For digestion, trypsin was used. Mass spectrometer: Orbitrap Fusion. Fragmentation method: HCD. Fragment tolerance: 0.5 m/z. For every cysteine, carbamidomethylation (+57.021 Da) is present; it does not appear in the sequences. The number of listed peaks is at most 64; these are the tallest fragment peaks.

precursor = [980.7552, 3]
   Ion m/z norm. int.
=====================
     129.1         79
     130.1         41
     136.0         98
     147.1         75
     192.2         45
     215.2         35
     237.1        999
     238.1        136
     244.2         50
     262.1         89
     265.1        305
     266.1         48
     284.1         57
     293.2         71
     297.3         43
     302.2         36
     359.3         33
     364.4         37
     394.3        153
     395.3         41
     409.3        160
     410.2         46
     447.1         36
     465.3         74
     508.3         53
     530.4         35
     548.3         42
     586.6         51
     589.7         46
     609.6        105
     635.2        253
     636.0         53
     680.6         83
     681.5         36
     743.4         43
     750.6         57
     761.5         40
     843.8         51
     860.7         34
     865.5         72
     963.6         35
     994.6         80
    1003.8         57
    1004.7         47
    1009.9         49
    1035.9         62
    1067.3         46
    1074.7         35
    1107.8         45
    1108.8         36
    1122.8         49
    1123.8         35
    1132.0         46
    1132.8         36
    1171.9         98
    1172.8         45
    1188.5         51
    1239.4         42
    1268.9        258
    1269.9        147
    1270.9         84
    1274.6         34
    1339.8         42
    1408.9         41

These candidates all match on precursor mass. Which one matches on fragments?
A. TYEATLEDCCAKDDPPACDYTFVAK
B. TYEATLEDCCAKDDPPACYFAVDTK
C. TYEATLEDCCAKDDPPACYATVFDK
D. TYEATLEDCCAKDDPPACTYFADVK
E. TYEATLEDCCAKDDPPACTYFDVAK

C, TYEATLEDCCAKDDPPACYATVFDK.

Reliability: 0.99
Fragment assignments: a2 at 237.1, b2 at 265.1, y11 at 1268.9, y11^2 at 635.2, y3 at 409.3, b3 at 394.3, y11+i at 1269.9, y5 at 609.6, y10 at 1171.9, immonium Y at 136.0, y2 at 262.1, y6 at 680.6, y1 at 147.1, b4 at 465.3, y4 at 508.3, y10^2 at 586.6, y2-18 at 244.2, y3+i at 410.2, y18^2 at 1067.3, y10+i at 1172.8, b5-18 at 548.3, b3+i at 395.3, y6+i at 681.5, y9 at 1074.7